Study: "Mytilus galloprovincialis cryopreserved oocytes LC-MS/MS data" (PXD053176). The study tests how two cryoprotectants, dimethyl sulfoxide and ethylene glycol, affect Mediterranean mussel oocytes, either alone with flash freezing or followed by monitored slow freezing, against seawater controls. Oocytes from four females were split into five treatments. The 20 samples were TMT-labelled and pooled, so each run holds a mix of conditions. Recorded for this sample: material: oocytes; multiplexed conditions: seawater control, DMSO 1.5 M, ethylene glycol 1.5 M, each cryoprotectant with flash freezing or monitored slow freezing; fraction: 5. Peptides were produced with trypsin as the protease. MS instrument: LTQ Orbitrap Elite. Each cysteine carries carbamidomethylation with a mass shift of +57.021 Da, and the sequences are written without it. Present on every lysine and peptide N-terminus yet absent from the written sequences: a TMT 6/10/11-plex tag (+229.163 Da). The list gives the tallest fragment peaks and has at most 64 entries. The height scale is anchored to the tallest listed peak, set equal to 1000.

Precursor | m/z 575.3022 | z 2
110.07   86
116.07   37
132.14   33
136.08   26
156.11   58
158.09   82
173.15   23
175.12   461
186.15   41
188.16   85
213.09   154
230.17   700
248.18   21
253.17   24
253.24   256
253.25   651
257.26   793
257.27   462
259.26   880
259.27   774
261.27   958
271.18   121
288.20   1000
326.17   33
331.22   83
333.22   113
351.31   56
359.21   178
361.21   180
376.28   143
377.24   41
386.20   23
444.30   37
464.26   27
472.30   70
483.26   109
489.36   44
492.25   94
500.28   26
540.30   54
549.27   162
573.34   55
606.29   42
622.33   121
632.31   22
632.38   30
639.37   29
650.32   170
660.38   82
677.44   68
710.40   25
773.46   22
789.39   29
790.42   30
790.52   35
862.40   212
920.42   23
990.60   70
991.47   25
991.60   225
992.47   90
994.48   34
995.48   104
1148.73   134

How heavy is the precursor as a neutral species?
First m/z − 1.00728, then × 2: 1148.590 Da.

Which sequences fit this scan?
MMGTPDIR [0.99]

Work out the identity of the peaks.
{"175.12": "y1", "288.20": "y2", "789.39": "y7", "361.21": "b1", "492.25": "b2", "549.27": "b3", "650.32": "b4", "862.40": "b6", "158.09": "y1-NH3", "271.18": "y2-NH3", "386.20": "y3-NH3", "483.26": "y4-NH3", "632.31": "b4-H2O", "333.22": "a1", "464.26": "a2", "622.33": "a4", "326.17": "internal-PDI", "230.17": "tag ion"}

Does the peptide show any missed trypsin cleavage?
None.

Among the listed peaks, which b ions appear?
b1, b2, b3, b4 and b6.

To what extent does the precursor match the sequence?
Calculation gives m/z 575.3015, hence an error of +1.2 ppm.

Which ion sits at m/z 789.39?
At m/z 789.39 the ion is y7, which denotes the last 7 residues (MGTPDIR), charge 1+.